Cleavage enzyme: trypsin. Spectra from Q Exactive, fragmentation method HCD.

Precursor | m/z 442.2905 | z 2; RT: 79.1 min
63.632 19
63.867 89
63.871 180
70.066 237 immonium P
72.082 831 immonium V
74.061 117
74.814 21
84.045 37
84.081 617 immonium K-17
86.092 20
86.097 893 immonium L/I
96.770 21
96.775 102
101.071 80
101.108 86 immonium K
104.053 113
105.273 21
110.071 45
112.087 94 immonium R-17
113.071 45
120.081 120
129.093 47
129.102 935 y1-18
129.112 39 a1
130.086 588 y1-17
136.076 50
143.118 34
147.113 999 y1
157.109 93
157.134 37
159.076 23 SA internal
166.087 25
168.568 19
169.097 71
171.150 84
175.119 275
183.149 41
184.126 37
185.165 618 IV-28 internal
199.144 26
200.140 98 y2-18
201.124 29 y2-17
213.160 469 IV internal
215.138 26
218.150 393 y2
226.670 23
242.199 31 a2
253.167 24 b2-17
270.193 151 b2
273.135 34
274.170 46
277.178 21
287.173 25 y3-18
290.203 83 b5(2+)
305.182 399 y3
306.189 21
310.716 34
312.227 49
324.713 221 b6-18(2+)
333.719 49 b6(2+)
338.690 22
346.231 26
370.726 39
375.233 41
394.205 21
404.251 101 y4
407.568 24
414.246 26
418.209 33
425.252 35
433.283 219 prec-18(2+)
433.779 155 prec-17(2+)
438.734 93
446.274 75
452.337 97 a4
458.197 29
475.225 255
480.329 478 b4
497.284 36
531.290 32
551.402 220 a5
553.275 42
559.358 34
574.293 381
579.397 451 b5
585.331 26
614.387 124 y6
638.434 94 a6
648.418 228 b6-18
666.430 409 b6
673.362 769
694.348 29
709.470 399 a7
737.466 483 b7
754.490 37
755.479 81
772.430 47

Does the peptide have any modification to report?
The answer is no.

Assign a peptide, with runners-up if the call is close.
RIPIVSAK 0.98

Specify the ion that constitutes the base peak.
The peak at m/z 147.113 is assigned to y1, which represents the last residue (K), charge 1+.

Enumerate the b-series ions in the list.
b2, b4, b5, b6 and b7.

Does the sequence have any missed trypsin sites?
The missed-cleavage count is 1, with no cut after R1.

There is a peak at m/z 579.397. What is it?
The ion observed at m/z 579.397 is b5. It represents the first 5 residues (RIPIV), charge 1+.